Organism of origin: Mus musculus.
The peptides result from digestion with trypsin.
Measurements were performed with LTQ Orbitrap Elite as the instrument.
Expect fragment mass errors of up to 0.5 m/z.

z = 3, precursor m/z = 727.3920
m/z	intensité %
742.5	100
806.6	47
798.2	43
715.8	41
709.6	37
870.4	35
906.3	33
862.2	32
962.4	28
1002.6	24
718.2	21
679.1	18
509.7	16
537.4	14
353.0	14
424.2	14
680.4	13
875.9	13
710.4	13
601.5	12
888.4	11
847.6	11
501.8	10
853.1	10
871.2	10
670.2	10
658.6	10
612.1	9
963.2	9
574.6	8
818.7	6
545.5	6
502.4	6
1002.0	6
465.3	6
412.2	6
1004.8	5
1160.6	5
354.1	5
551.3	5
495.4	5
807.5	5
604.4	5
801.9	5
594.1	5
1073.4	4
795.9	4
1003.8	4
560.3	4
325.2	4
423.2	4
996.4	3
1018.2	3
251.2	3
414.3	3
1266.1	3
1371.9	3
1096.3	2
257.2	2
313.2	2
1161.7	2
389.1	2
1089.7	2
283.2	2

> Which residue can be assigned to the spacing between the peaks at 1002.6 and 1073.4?
It works out to 70.8, which fits alanine (A) (residue mass 71.0).

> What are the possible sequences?
QQLAQQPANGAAPLK(+8.01)EDAVSK(+8.01) [99%]

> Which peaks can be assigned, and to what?
ion	m/z
b2	257.2
y4	412.2
b4-H2O	423.2
b4-NH3	424.2
y15 3+	495.4
y9 2+	501.8
b10-H2O 2+	509.7
y10 2+	537.4
b11-H2O 2+	545.5
b5-H2O	551.3
y12 2+	601.5
y13 2+	658.6
b6-NH3	680.4
y15 2+	742.5
y16 2+	806.6
b8-H2O	847.6
y17 2+	870.4
b17-H2O 2+	875.9
y8-NH3	888.4
y18 2+	906.3
y19 2+ or b9-NH3	962.4
y9	1002.6
y9 M+1	1003.8
y10	1073.4
b11-H2O	1089.7
b12-H2O	1160.6
b12-H2O M+1	1161.7

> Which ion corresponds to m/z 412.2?
The signal at m/z 412.2 is annotated y4: the last 4 residues (AVSK), charge 1+.

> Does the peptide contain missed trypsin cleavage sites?
There are none.

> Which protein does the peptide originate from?
28S rRNA (cytosine-C(5))-methyltransferase (Nop2, Q922K7), residues 739 to 759.

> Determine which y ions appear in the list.
y4, y9, y10, y12, y13, y15, y16, y17 and y18.